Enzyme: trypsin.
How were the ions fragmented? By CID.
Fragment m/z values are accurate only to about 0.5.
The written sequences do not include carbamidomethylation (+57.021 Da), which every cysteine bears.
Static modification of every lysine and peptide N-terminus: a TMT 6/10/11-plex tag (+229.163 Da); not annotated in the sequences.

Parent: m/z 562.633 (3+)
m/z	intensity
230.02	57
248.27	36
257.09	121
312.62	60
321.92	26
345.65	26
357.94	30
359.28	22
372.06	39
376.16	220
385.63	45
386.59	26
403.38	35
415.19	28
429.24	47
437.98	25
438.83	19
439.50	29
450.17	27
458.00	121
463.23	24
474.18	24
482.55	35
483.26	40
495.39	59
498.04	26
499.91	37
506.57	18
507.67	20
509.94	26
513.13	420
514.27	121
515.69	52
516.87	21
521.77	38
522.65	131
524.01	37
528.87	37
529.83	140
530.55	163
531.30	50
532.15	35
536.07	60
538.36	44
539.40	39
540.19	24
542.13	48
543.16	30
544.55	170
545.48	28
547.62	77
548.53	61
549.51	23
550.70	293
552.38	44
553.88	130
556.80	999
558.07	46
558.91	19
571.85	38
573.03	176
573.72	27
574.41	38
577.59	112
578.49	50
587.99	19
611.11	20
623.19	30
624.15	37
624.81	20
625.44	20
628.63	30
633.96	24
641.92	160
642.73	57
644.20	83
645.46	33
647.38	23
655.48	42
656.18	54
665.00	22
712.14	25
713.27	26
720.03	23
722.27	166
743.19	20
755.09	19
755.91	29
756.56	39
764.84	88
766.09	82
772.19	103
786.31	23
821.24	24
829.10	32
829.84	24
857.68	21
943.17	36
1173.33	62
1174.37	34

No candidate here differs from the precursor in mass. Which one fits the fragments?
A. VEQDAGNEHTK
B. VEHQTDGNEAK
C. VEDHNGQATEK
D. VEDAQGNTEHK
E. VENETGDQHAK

(D)

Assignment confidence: near certain, 99%
Peak annotations:
* 513.13 = y2
* 376.16 = y1
* 573.03 = b3
* 641.92 = y3
* 522.65 = b8^2
* 458.00 = b2
* 257.09 = y2^2
* 514.27 = y2 13C
* 772.19 = b5
* 644.20 = b4
* 1173.33 = b9
* 642.73 = y3 13C
* 943.17 = b7
* 1174.37 = b9 13C
* 829.10 = b6
* 743.19 = y4